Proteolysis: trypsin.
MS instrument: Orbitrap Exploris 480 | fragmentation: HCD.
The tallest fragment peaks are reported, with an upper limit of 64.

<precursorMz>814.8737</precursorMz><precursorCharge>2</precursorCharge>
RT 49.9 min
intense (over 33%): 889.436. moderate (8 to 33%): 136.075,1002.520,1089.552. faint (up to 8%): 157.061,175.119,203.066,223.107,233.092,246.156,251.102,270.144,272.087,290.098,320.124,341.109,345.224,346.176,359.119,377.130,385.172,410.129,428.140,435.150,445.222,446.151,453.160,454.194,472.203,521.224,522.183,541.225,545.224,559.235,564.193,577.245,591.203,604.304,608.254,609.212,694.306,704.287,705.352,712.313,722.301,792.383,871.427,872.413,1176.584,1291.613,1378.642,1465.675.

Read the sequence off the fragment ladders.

Precursor neutral mass is 1627.733 Da (m/z 814.8737, charge state 2+).

y ladder from the C-terminus, baseline water + proton = 19.018:
y1 175.119: +156.101 = R
y2 246.156: +71.037 = A
y3 345.224: +99.068 = V
y? 604.304: +259.080 = a gap that could be M + Q
y? 705.352: +101.048 = T
y? 792.383: +87.031 = S
y? 889.436: +97.053 = P
y? 1002.520: +113.084 = L/I
y? 1089.552: +87.032 = S
y? 1176.584: +87.032 = S
y? 1291.613: +115.029 = D
y? 1378.642: +87.029 = S
y? 1465.675: +87.033 = S
Between the last y ion and the whole peptide (MH+): 163.07 = Y

b ladder (N-terminus first), start = proton (1.007):
b2 251.102: +250.095 = a gap that could be S + Y
b4 453.160: +202.058 = a gap that could be A + M, or D + S

That gives YSSDSSLPST[259.080]VAR; these steps do not settle the rest. Leu and Ile weigh the same, so both are written L.

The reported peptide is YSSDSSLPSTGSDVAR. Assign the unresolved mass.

Gap 259.080 -> GSD (259.080)
Total: 1627.733 Da calculated, 1627.733 Da from the precursor.

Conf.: 0.99
Interpreted peaks: 136.075: Y immonium | 175.119: y1 | 203.066: int SD | 223.107: a2 | 233.092: b2-H2O | 246.156: y2 | 251.102: b2 | 272.087: int SSD-H2O | 290.098: int SSD | 320.124: b3-H2O | 345.224: y3 | 377.130: int SSDS | 435.150: b4-H2O | 445.222: y9^2 | 453.160: b4 | 522.183: b5-H2O | 604.304: y6 | 609.212: b6-H2O | 705.352: y7 | 722.301: b7-H2O | 792.383: y8 | 871.427: y9-H2O | 872.413: y9-NH3 | 889.436: y9 | 1002.520: y10 | 1089.552: y11 | 1176.584: y12 | 1291.613: y13 | 1378.642: y14 | 1465.675: y15